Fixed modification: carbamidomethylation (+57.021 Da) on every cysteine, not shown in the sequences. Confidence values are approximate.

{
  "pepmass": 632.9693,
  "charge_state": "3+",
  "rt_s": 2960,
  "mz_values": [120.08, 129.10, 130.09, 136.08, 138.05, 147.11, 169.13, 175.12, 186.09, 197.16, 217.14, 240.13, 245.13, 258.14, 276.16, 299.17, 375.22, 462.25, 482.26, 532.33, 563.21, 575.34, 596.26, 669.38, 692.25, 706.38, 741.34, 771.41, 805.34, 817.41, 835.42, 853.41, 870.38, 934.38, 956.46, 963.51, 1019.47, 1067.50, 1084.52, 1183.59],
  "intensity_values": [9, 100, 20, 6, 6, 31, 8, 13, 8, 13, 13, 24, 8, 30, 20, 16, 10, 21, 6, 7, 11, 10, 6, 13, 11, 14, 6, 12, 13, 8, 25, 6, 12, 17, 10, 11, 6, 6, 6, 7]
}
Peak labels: y1 +K 147.11, y2 +E 276.16, y3 +V 375.22, y4 +S 462.25, y5 +L 575.34, y6 +M 706.38, y7 +E 835.42, y8 +K 963.51, y8 2+ 482.26, b5 563.21, b6 +E 692.25, b7 +L 805.34, b8 +E 934.38, b10 2+ +KE 596.26, y1-H2O 129.10, y1-NH3 130.09, y2-H2O 258.14, y7-H2O 817.41, b7-CH4SO 741.34, b8-CH4SO 870.38, int. ML-CO 217.14, int. ML 245.13
Best hit: KGDM(+15.99)DELEKEMLSVEK
Probability: 99%
Calculated mass: 1895.8856 Da | Mass error: +0.2 ppm | Explained intensity: 70% | Bonds covered: 11 of 15 | Observed mass: 1895.886 Da

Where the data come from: Material from Homo sapiens was analysed. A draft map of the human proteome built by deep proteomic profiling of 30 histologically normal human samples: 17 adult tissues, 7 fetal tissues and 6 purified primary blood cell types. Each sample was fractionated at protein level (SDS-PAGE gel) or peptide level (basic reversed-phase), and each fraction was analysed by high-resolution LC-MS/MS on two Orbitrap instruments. Sample details: clinical group: histologically normal; time: fetal; material: ovary; extract: basic reversed-phase peptide fractionation; method: basic reversed-phase fractionation, LTQ Orbitrap Elite; fraction: 19. Protease used: trypsin. Dissociation method: HCD.